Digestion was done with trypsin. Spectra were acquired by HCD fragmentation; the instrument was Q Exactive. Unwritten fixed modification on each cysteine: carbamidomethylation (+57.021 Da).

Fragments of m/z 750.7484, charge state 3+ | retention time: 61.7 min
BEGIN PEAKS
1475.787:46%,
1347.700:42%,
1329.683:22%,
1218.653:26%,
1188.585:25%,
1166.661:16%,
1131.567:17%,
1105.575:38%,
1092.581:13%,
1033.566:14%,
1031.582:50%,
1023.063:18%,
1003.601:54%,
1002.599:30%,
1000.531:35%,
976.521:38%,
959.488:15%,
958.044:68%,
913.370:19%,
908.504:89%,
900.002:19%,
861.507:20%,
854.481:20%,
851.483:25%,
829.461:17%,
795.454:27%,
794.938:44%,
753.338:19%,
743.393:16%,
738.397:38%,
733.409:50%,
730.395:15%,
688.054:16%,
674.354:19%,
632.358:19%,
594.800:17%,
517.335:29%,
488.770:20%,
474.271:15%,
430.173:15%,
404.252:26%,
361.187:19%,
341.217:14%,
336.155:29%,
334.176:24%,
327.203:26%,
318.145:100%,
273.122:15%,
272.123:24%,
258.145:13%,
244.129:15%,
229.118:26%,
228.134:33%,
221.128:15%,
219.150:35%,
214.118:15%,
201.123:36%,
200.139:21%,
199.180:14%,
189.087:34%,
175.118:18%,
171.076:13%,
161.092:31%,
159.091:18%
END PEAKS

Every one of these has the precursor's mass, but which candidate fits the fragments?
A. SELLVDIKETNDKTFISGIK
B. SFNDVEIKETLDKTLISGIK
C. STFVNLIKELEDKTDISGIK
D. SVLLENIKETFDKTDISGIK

C. Number of matched b and y ions: 3 for A, 2 for B, 20 for C and 7 for D.

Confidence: high
What each peak is:
318.145: b3-H2O+
908.504: y16++
958.044: y17++
733.409: y7+
1031.582: y18++
1475.787: y13+
794.938: y14++
1347.700: y12+
1105.575: y10+
976.521: y9+
738.397: y13++
201.123: int(IS)
189.087: b2+
228.134: int(NL)
161.092: a2+
517.335: y5+
336.155: b3+
327.203: int(VNL)
404.252: y4+
1218.653: y11+
229.118: int(DI)
851.483: y15++
1329.683: y12-H2O+
200.139: int(NL-CO)
488.770: y9++
861.507: y8+
674.354: y12++
900.002: y16-NH3++
632.358: y6+
361.187: int(FVN)
1023.063: y18-NH3++
688.054: y18+++
244.129: int(DK)
214.118: int(VN)
474.271: int(FVNL)
959.488: y9-NH3+
341.217: int(NLI)
258.145: int(KE)
171.076: b2-H2O+